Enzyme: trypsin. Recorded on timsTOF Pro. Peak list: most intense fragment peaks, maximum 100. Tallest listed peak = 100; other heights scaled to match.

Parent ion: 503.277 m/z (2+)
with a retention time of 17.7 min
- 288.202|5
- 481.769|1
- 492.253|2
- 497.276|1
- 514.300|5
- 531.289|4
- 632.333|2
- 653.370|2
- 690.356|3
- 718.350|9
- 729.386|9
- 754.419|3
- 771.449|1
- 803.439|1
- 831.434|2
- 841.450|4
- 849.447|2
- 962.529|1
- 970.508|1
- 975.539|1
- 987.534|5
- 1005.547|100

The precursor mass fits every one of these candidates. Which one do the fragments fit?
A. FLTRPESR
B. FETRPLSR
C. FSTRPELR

Best fit: C

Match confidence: 0.99
Labelled peaks: precursor at 1005.547; b6 at 718.350; y2 at 288.202; y4 at 514.300; y7-NH3 at 841.450; a6 at 690.356; y6-NH3 at 754.419; b7 at 831.434; y5-NH3 at 653.370; b4 at 492.253; a7 at 803.439; y6 at 771.449; y4-NH3 at 497.276